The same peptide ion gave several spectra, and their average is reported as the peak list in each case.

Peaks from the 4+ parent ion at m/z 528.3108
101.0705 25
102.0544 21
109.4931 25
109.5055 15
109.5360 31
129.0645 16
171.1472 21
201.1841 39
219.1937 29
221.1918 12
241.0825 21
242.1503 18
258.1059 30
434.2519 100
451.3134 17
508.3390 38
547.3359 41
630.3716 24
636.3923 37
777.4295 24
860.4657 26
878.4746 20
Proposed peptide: [iTRAQ8plex]-ELTETLQEIIGAGK[iTRAQ8plex]
Match confidence: confident, 99%
Modifications: an iTRAQ 8-plex tag on the N-terminus and an iTRAQ 8-plex tag on K14 | Chemical formula: C79[13C]14H160N22[15N]2O30 | Calculated mass: 2109.2143 Da | Intensity explained: 69% | Organism: Arabidopsis thaliana
Peak identities: 451.3134 -> y1 | 508.3390 -> y2 | 636.3923 -> y4 | 434.2519 -> b1 | 547.3359 -> b2 | 777.4295 -> b4 | 878.4746 -> b5 | 630.3716 -> b3-H2O | 860.4657 -> b5-H2O | 129.0645 -> int. GA | 242.1503 -> int. LQ | 258.1059 -> int. QE | 101.0705 -> imm(Q) | 102.0544 -> imm(E)

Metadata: Sample species: Arabidopsis thaliana. How were the ions fragmented? By HCD.